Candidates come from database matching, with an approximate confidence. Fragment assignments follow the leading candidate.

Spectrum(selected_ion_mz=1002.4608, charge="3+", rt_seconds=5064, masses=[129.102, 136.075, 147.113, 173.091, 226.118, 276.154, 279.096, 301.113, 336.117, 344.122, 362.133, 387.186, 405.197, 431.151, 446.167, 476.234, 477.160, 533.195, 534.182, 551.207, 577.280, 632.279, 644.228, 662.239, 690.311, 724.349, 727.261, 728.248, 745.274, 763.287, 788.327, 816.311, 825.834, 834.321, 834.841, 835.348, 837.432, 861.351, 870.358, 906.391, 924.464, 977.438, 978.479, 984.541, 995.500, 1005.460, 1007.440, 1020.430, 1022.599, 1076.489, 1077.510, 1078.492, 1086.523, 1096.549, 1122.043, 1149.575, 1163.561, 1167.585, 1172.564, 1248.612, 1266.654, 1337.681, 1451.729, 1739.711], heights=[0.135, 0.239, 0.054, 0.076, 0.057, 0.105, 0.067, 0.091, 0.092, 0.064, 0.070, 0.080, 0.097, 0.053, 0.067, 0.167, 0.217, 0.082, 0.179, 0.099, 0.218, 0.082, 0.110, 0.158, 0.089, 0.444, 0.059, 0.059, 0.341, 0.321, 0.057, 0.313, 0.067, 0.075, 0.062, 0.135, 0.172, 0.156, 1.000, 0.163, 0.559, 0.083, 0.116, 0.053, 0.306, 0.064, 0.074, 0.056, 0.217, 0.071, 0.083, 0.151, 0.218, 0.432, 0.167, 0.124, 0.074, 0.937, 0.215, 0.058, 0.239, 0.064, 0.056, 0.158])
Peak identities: y1 +K 147.113, y2 +E 276.154, y3 +E 405.197, y4 +A 476.234, y5 +T 577.280, y6 +F 724.349, y7 +I 837.432, y8 +S 924.464, y9 +A 995.500, y10 +T 1096.549, y11 +A 1167.585, y12 +V 1266.654, y13 +A 1337.681, y14 +N 1451.729, y19(2+) 978.479, y21(2+) +SE 1086.523, y22(2+) +A 1122.043, y23(2+) +T 1172.564, b3 +[Gln->pyro-Glu]-QSY 362.133, b4 +D 477.160, b5 +G 534.182, b6 +Q 662.239, b7 +T 763.287, b8 +A 834.321, b16(2+) 834.841, b17 +A 1739.711, b17(2+) 870.358, y1-H2O 129.102, y3-H2O 387.186, y11-H2O 1149.575, y21-H2O(2+) 1077.510, y23-H2O(2+) 1163.561, b3-H2O 344.122, b6-H2O 644.228, b7-H2O 745.274, b8-H2O 816.311, b16-H2O(2+) 825.834, b17-H2O(2+) 861.351, TA internal 173.091, YD internal 279.096, DGQ internal 301.113, YDG internal 336.117, imm Y 136.075
Candidates: {"[Gln->pyro-Glu]-QSYDGQTASEGGFDKNAVATASIFTAEEK": "firm"}
PTMs: cyclisation to pyroglutamate on the N-terminus; Formula: C129H193N33O50; Calculated mass: 3004.3574 Da; Precursor error: +1.1 ppm; Explained intensity: 83%

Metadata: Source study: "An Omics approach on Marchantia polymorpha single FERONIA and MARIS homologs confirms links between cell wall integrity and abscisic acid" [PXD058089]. Sample from Marchantia polymorpha. Sample conditions: run type: fraction series; material: thallus with rhizoids; pooled conditions: Tak-1, Tak-2, Mpfer-1, Mpmri-1; extract: strong cation exchange fractionation; fraction: SCX fraction 6. Protein digestion was performed with trypsin. MS2 spectra: HCD, acquired on Q Exactive Plus.